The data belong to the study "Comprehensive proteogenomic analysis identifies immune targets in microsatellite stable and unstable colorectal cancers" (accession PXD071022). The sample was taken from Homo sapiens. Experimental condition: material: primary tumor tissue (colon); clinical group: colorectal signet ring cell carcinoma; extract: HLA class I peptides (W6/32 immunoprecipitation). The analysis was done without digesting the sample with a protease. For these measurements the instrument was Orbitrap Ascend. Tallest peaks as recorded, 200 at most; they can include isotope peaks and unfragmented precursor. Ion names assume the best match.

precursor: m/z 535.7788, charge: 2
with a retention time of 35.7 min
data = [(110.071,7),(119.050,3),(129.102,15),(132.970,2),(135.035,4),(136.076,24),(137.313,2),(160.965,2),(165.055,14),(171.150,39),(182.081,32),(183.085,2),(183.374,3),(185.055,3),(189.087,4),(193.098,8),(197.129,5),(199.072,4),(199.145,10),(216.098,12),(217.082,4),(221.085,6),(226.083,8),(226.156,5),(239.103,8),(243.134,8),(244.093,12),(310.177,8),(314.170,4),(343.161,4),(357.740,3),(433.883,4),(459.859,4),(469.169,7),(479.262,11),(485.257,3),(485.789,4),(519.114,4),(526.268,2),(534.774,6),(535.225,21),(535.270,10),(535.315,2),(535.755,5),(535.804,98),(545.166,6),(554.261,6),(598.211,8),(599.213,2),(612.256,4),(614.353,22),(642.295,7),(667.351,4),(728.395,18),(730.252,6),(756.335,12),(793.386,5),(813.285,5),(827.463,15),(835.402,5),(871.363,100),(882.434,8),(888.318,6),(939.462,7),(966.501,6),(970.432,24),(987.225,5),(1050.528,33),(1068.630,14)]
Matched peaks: 216.10 is a2, 226.08 is b2-H2O, 243.13 is y2-H2O, 244.09 is b2, 343.16 is b3, 554.26 is b5, 614.35 is y5, 728.40 is y6, 793.39 is b7-NH3, 827.46 is y7, 939.46 is b8
Candidates, best first:
1. NEVNPKQEI: 0.99
Modifications: none; Chemical formula: C45H75N13O17; Share of listed intensity explained: 15%; Bond coverage: 5 of 8; Source protein: Zinc finger protein 436 (ZNF436, Q9C0F3); Species: Homo sapiens; Precursor neutral mass: 1069.543 Da